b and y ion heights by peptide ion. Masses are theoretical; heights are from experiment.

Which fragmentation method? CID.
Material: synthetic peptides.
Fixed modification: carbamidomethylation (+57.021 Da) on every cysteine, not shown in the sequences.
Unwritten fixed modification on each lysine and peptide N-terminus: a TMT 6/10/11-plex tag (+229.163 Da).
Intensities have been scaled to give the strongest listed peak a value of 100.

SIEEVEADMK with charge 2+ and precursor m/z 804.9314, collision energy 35
- m/z 317.202, rel 8, label b1+
- m/z 376.276, rel 17, label y1+
- m/z 430.286, rel 9, label b2+
- m/z 507.316, rel 100, label y2+
- m/z 559.329, rel 22, label b3+
- m/z 590.292, rel 2, label y8++
- m/z 622.343, rel 10, label y3+
- m/z 688.371, rel 29, label b4+
- m/z 693.380, rel 21, label y4+
- m/z 787.440, rel 25, label b5+
- m/z 822.423, rel 17, label y5+
- m/z 916.482, rel 26, label b6+
- m/z 921.491, rel 18, label y6+
- m/z 987.520, rel 12, label b7+
- m/z 1050.534, rel 16, label y7+
- m/z 1102.547, rel 84, label b8+
- m/z 1179.576, rel 16, label y8+
- m/z 1233.587, rel 11, label b9+
- m/z 1292.661, rel 9, label y9+

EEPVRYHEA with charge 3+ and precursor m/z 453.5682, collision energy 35
- m/z 219.098, rel 5, label y2+
- m/z 359.213, rel 10, label b1+
- m/z 420.742, rel 10, label b5++
- m/z 436.225, rel 78, label y7++
- m/z 488.255, rel 39, label b2+
- m/z 500.746, rel 7, label y8++
- m/z 502.274, rel 12, label b6++
- m/z 519.220, rel 5, label y4+
- m/z 570.804, rel 100, label b7++
- m/z 585.308, rel 5, label b3+
- m/z 635.325, rel 15, label b8++
- m/z 675.321, rel 2, label y5+

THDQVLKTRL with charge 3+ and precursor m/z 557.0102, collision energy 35
- m/z 234.642, rel 1, label b2++
- m/z 292.156, rel 5, label b3++
- m/z 331.218, rel 5, label b1+
- m/z 356.185, rel 23, label b4++
- m/z 373.758, rel 3, label y4++
- m/z 389.251, rel 2, label y3+
- m/z 405.719, rel 10, label b5++
- m/z 430.300, rel 3, label y5++
- m/z 462.261, rel 1, label b6++
- m/z 468.277, rel 6, label b2+
- m/z 479.834, rel 3, label y6++
- m/z 543.863, rel 75, label y7++
- m/z 583.304, rel 100, label b3+
- m/z 601.377, rel 4, label y8++
- m/z 640.890, rel 6, label b7++
- m/z 669.906, rel 10, label y9++
- m/z 691.414, rel 6, label b8++
- m/z 711.362, rel 7, label b4+
- m/z 746.509, rel 4, label y4+
- m/z 810.431, rel 3, label b5+
- m/z 859.593, rel 4, label y5+
- m/z 958.661, rel 1, label y6+
- m/z 1086.720, rel 1, label y7+